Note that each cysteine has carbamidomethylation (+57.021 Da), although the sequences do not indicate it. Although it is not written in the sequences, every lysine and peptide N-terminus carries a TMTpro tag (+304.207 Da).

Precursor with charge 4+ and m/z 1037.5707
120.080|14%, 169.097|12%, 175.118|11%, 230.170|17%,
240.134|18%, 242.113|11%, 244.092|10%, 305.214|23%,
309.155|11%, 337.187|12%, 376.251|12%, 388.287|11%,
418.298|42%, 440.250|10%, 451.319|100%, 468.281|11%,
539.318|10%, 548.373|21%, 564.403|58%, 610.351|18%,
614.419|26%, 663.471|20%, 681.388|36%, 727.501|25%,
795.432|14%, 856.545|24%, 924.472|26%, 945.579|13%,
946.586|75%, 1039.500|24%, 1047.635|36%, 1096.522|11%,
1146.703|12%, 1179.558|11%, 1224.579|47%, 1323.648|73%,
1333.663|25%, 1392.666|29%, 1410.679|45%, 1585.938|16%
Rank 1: ASFANEDGQVSPGSLLLAGAIAGMPAASLVTPADVIK
Estimated confidence: 0.90
Mods: only the fixed ones | Elemental formula: C172[13C]14H306N42[15N]4O57S | Calculated mass: 4146.2532 Da | Protein match: Electrogenic aspartate/glutamate antiporter SLC25A13, mitochondrial (Slc25a13, Q9QXX4) | Protein positions: 510-546 | Observed mass: 4146.254 Da | Residues whose order the peaks leave open: S2-F3, P12-M24, P25-L29, P32-D34
Explained peaks:
120.08 → imm. F
169.10 → int(PA)
240.13 → int(PAA)
242.11 → int(SPG)
244.09 → int(NE)
305.21 → intact tag
376.25 → b1+
440.25 → int(PAASL)
451.32 → y1+
468.28 → int(PGSLL)
539.32 → int(PAASLV)
564.40 → y2+
610.35 → b3+
663.47 → y3+
681.39 → b4+
795.43 → b5+
924.47 → b6+
946.59 → y6+
1039.50 → b7+
1047.64 → y7+
1096.52 → b8+
1146.70 → y8+
1224.58 → b9+
1323.65 → b10+
1392.67 → b11-H2O+
1410.68 → b11+
1585.94 → y13+

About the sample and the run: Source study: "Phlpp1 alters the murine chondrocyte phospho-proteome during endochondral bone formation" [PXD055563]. The sample was prepared from Mus musculus. The sample: material: chondrocytes; extract: total protein (unenriched); fraction: 04. The sample was digested using trypsin. Tandem mass spectra were obtained on Orbitrap Fusion Lumos.